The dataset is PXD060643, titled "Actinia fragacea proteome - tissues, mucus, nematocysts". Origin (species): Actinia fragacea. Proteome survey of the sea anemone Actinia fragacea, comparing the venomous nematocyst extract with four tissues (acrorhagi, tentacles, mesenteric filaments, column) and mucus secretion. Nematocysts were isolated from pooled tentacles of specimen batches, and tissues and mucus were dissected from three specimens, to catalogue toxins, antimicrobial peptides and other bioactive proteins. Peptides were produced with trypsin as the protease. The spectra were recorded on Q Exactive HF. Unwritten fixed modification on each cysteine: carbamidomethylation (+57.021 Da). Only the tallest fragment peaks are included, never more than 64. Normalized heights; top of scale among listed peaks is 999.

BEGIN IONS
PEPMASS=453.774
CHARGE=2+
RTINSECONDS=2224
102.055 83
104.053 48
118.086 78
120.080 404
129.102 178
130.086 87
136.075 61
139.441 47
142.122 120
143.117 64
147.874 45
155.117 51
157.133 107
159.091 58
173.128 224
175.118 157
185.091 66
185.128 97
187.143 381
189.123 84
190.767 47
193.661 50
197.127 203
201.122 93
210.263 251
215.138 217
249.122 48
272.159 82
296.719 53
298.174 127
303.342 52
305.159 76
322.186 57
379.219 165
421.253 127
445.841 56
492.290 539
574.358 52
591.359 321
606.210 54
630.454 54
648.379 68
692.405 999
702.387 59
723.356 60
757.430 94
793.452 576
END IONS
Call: ITTVAVFR (99%)
Formula: C42H71N11O11
Monoisotopic mass: 905.5335 Da
Matched intensity: 65%
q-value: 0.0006
Protein: Di-N-acetylchitobiase (LOC116293825, A0A6P8HN95)
Position in protein: 60-67
Residues the ladder does not order: none
Fragment annotation: y1 = 175.118 | y2 = 322.186 | y3 = 421.253 | y4 = 492.290 | y5 = 591.359 | y6 = 692.405 | y7 = 793.452 | b2 = 215.138 | y2-17 = 305.159 | b2-18 = 197.127 | b3-18 = 298.174 | a2 = 187.143 | internal TV-28 = 173.128 | internal TV = 201.122 | internal TVA = 272.159 | imm. F = 120.080